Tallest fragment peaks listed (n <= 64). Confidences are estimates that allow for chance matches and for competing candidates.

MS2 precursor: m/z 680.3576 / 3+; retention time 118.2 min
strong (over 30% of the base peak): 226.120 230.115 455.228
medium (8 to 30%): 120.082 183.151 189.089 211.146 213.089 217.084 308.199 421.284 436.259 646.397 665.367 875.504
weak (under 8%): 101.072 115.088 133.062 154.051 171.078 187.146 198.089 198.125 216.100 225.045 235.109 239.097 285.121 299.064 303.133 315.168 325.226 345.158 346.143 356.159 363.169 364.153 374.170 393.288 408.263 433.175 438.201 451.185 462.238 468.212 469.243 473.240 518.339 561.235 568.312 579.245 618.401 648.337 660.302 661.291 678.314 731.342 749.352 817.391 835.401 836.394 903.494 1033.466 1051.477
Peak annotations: imm(Q) 101.072 | imm(F) 120.082 | y1 133.062 | internal IP-CO 183.151 | a2 189.089 | internal SQ-H2O 198.089 | internal PQ-CO 198.125 | internal IP 211.146 | y2-NH3 213.089 | internal SQ 216.100 | b2 217.084 | internal PQ 226.120 | y2 230.115 | internal FS 235.109 | internal SNT-H2O 285.121 | internal SNT 303.133 | internal PLP 308.199 | internal SQV 315.168 | internal FSQ-H2O 345.158 | b3-H2O 346.143 | internal FSQ 363.169 | b3 364.153 | internal ASNT 374.170 | internal IPLP 421.284 | b4-H2O 433.175 | internal PLPQ 436.259 | y4-NH3 438.201 | b4 451.185 | y4 455.228 | internal FSQV 462.238 | internal PLPLP 518.339 | b5-H2O 561.235 | y5 568.312 | b5 579.245 | internal PLPLPQ 646.397 | y6-NH3 648.337 | b6-H2O 660.302 | b6-NH3 661.291 | y6 665.367 | b6 678.314 | b7-H2O 731.342 | b7 749.352 | y8 875.504 | b10-H2O 1033.466 | b10 1051.477
Hits:
1. SEFSQVASNTIPLPLPQPN (confidence 99%)
PTMs: none; Cleavages seen: 13 of 18; Source protein: Fibulin-2 (FBLN2, P98095); Position in protein: 663-681; Precursor neutral mass: 2038.051 Da

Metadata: Taxon: Homo sapiens. Recorded for this sample: material: cell-derived extracellular matrix. Peptides were fragmented with HCD.